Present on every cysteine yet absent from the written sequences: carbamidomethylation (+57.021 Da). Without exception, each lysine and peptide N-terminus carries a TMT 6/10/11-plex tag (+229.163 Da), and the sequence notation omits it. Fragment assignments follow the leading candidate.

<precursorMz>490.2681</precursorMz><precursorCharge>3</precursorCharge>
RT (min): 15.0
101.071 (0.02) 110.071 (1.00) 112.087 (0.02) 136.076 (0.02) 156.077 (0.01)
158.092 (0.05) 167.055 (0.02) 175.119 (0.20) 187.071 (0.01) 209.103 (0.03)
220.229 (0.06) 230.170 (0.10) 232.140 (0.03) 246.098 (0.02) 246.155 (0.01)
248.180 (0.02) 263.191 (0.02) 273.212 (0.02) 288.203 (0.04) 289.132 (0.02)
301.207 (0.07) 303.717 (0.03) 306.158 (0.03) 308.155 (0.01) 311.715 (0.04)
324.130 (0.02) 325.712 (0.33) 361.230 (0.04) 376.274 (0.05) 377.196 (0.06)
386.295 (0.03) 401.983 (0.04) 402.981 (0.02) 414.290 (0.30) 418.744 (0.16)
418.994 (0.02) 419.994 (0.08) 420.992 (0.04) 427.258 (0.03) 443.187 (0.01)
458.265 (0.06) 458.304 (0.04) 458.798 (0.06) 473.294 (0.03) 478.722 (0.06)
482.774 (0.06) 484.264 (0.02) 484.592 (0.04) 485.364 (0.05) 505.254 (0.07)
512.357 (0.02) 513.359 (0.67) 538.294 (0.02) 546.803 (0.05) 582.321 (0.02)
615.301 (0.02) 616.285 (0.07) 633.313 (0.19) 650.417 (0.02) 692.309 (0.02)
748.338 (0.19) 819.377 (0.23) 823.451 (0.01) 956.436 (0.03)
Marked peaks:
m/z 101.071: imm. Q
m/z 110.071: imm. H
m/z 112.087: imm. R-NH3
m/z 158.092: y1-NH3
m/z 175.119: y1
m/z 187.071: internal AD
m/z 209.103: internal HA
m/z 230.170: cleaved tag
m/z 273.212: a1
m/z 289.132: y2-NH3
m/z 301.207: b1
m/z 306.158: y2
m/z 324.130: internal HAD
m/z 325.712: b4++
m/z 361.230: b5++
m/z 377.196: y3
m/z 386.295: a2
m/z 414.290: b2
m/z 418.744: b6++
m/z 443.187: internal ADQQ
m/z 478.722: y8++
m/z 482.774: b7++
m/z 484.264: precursor-H2O+++
m/z 484.592: precursor-NH3+++
m/z 485.364: a3
m/z 505.254: y4
m/z 513.359: b3
m/z 538.294: b8-NH3++
m/z 546.803: b8++
m/z 582.321: b9++
m/z 616.285: y5-NH3
m/z 633.313: y5
m/z 650.417: b4
m/z 748.338: y6
m/z 819.377: y7
m/z 956.436: y8
Peptide matches: {"AIVHADQQAMR": "99%"}
Precursor error: +0.4 ppm; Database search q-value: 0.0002

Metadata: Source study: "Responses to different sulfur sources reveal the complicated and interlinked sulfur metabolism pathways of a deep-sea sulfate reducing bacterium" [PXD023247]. Organism: Oceanidesulfovibrio marinus. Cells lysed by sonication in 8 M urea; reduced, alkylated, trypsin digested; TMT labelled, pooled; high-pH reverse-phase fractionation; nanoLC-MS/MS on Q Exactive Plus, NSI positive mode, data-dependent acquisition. Sample conditions: run type: fraction series; strain: CS1; material: cells. Protein cleavage by trypsin. MS2 spectra: HCD, acquired on Q Exactive Plus.